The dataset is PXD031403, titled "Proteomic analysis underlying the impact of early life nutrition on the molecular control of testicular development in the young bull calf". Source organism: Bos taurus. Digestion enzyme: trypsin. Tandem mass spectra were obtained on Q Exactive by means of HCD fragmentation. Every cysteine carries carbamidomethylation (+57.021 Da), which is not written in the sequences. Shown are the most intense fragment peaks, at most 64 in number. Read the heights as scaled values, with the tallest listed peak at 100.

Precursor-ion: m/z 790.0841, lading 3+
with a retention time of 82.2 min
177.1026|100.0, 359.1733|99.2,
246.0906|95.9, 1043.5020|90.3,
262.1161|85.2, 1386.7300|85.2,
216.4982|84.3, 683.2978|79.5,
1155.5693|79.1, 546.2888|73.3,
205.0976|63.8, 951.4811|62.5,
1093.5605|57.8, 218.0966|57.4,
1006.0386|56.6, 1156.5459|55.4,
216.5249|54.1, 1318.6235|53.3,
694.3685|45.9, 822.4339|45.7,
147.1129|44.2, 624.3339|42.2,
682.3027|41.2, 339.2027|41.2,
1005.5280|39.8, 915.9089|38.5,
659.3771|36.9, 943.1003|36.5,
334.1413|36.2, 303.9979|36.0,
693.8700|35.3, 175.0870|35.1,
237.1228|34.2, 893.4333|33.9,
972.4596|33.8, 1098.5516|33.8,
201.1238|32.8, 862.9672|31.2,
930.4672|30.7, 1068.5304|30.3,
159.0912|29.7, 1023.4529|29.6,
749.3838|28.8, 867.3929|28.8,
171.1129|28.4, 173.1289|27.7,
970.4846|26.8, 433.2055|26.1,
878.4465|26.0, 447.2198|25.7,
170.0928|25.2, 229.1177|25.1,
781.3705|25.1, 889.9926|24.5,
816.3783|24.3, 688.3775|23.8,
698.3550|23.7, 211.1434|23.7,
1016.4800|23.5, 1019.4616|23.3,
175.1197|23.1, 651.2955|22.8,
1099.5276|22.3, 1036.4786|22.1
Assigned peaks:
- 147.11: y1
- 1093.56: y9
- 1386.73: y12
- 693.87: y12^2
- 862.97: y15^2
- 1005.53: y18^2
- 246.09: b2
- 359.17: b3
- 749.38: y13-NH3^2
- 218.10: a2
- 339.20: int. PLQ
- 624.33: int. PSTPLQ
- 694.37: y12^2+i
- 1006.04: y18^2+i
Matches:
  NMLPSTPLQPPVPNLHEDIQK, strong, 90%
Calculated mass: 2367.2257 Da; Precursor mass error: +2.0 ppm; Share of listed intensity explained: 28%; Bond coverage: 6 of 20; Source protein: Protein transport protein Sec24A (SEC24A, A6QNT8); Species: Bos taurus; Observed mass: 2367.230 Da